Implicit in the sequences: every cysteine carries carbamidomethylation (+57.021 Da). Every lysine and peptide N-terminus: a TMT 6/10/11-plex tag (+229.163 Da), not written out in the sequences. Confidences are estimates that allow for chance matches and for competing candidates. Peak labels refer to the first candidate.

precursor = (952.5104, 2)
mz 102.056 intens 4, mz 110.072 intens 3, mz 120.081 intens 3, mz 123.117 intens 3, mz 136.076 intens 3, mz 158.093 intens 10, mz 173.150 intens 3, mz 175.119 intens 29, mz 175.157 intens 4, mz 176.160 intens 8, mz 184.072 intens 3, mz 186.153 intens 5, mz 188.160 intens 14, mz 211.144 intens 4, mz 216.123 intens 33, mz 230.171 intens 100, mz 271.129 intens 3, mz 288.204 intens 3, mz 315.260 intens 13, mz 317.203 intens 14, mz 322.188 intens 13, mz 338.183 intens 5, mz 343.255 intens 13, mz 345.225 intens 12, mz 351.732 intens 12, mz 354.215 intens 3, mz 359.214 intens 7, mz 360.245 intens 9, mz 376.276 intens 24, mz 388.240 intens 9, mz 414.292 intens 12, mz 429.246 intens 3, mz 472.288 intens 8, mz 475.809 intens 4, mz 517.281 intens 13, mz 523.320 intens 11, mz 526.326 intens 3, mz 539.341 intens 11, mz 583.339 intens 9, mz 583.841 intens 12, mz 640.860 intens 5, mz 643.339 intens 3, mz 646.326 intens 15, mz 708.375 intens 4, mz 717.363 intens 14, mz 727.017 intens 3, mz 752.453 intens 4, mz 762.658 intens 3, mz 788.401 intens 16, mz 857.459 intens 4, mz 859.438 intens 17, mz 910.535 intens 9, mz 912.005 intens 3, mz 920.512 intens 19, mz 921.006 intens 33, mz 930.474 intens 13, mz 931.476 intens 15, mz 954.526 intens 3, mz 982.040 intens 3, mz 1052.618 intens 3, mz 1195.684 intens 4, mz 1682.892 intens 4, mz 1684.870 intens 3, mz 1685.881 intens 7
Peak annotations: {"intact tag": 230.171, "precursor-CH4SO^2 isotope": 921.006, "y1": 175.119, "precursor-CH4SO^2": 920.512, "b7": 859.438, "b6": 788.401, "b8 isotope": 931.476, "b4": 646.326, "b1": 317.203, "b5": 717.363, "b8": 930.474, "b3": 517.281, "y1-NH3": 158.093, "y8-CH4SO": 910.535, "b2": 388.240, "a2": 360.245, "y4-CH4SO": 472.288, "E immonium": 102.056, "y2": 288.204, "y10-CH4SO": 1052.618}
Peptide matches:
* SAEEAAAAPLVETM[+15.9949]LR, 90%
Chemical formula: C78[13C]4H139N20[15N]O28S | Theoretical neutral mass: 1902.9924 Da | Error: +7.3 ppm | Explained intensity: 53% | Bonds covered: 10 of 15 | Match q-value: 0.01 | Precursor neutral mass: 1903.006 Da | Order not shown by the fragments: P9-M14

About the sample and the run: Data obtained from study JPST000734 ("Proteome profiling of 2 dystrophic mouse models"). Taxonomy: Mus musculus. The sample: strain: C57BL/6 background; material: tibialis anterior muscle; health: mixed: healthy and Duchenne muscular dystrophy models; multiplexed genotypes: wild type, mdx, mdx52 (3 mice each); fraction: IEF fraction 29. Peptides were generated by digestion with trypsin. The fragmentation method was HCD, and the measurements were made on Q Exactive.